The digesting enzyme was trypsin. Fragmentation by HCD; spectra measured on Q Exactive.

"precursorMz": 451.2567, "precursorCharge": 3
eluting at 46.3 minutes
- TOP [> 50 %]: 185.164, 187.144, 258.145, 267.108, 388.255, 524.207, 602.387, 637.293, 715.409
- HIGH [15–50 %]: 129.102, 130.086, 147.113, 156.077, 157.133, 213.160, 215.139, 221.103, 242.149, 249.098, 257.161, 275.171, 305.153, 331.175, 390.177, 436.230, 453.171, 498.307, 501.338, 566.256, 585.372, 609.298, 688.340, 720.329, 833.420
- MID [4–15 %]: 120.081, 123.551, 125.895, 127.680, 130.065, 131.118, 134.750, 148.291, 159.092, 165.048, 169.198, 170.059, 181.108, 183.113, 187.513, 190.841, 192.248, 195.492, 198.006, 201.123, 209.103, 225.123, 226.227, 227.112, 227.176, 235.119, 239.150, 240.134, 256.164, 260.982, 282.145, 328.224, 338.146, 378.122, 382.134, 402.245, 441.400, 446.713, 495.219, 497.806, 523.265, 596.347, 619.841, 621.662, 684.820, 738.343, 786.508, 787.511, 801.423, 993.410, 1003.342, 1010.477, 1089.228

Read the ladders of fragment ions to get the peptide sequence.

Taking the precursor at m/z 451.2567 with its charge of 3+, we get a neutral mass of 1350.748 Da.

Beginning at water plus a proton (19.018), read the y ions from the C-terminus:
y1 147.113: +128.095 = K
y2 275.171: +128.058 = Q
y3 388.255: +113.084 = L/I
y4 501.338: +113.083 = L/I
y5 602.387: +101.049 = T
y7 786.508: +184.121 = a gap that may be A + L/I (this step gives no order)
Gap between the last y ion and the whole peptide (MH+): 565.25 = a stretch that the mass alone does not identify

The b ladder begins at 1.007 (a proton) and is read from the N-terminus:
b(n) 495.219: +494.212 = a stretch that the mass alone does not identify
b(n) 566.256: +71.037 = A
b(n) 637.293: +71.037 = A

Between the cleavages of b 637.293 and y 602.387, by the precursor mass: 113.08 = L/I

These steps get as far as <gap 494.212>AALTLLQK, leaving the gaps open. Read L as L or I.

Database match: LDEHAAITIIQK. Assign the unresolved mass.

494.212: LDEH, 494.213 by calculation
Whole peptide: calculated 1350.751 Da, measured 1350.748.

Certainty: 99%
Peak labels:
258.15 → y2-NH3
388.26 → y3
637.29 → b6
602.39 → y5
275.17 → y2
453.17 → int DEHA
129.10 → y1-H2O
257.16 → y2-H2O
501.34 → y4
147.11 → y1
609.30 → a6
833.42 → b8-H2O
566.26 → b5
498.31 → y9^2+ 13C
130.09 → y1-NH3
497.81 → y9^2+
495.22 → b4
382.13 → int DEH
338.15 → int EHA
786.51 → y7
619.84 → y11^2+
328.22 → int ITI
201.12 → a2
256.16 → int AAI